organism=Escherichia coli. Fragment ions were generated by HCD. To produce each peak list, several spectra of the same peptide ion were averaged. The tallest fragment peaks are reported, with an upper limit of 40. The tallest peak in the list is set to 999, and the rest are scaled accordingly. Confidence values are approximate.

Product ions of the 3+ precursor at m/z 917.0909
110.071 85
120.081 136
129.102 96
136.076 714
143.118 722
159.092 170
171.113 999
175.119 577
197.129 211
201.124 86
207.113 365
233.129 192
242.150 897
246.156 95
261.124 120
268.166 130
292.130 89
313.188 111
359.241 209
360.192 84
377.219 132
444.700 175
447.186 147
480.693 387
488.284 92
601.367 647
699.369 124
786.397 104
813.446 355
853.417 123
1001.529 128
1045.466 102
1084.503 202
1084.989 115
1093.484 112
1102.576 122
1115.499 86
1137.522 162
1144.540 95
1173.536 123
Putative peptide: GLAYAPYADLVWC(cam)ETSTPDLELAR + a potassium ion in place of a proton (+37.956 Da) (site open) (confidence 90%)
Protein match: Isocitrate lyase (aceA, P0A9G6) | Protein's organism: Escherichia coli
Fragment ions: 175.119 y1 | 246.156 y2 | 359.241 y3 | 488.284 y4 | 601.367 y5 | 813.446 y7 | 1001.529 y9 | 1102.576 y10 | 1137.522 y19^2 | 171.113 b2 | 242.150 b3 | 699.369 y6-NH3 | 143.118 a2 | 233.129 int. PY-CO | 261.124 int. PY | 136.076 Imm-Y | 159.092 Imm-W